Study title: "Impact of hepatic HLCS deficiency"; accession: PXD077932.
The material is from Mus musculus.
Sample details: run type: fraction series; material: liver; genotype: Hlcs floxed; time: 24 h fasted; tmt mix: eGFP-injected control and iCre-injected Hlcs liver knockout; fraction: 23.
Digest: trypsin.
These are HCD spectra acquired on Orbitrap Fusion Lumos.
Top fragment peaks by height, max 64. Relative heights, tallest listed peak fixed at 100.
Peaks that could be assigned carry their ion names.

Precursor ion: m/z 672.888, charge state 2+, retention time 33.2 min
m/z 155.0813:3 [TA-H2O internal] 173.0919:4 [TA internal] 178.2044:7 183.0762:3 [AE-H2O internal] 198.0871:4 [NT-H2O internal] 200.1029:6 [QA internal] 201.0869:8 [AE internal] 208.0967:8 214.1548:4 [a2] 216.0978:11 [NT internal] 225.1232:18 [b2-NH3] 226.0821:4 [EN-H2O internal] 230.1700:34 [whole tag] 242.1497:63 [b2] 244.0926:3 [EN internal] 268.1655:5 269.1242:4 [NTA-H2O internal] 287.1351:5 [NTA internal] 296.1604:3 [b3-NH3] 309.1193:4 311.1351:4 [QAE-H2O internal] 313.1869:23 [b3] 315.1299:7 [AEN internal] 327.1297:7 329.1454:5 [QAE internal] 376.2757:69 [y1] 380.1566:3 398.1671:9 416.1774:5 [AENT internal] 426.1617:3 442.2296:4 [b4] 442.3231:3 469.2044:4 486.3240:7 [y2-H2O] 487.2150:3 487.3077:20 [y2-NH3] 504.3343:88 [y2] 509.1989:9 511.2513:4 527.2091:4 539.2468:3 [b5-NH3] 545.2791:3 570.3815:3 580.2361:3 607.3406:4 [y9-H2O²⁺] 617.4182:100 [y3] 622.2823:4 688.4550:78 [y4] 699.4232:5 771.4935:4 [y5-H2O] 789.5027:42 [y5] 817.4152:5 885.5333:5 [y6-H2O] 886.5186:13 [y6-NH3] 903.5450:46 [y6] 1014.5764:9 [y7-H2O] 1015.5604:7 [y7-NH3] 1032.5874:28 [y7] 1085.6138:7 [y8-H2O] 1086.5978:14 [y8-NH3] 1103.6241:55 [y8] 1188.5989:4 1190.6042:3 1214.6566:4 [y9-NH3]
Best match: LQAENTALQK(+229.16)
Confidence: 99%
PTMs: a TMT 6/10/11-plex tag on K10 | Elemental formula: C55[13C]4H102N15[15N]O19 | Theoretical neutral mass: 1343.7612 Da | Cleavages seen: 8 of 9 | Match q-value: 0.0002 | From protein: GRIP1-associated protein 1 (Gripap1, Q8VD04) | Protein positions: 136-145 | Residues the ladder does not order: L1-Q2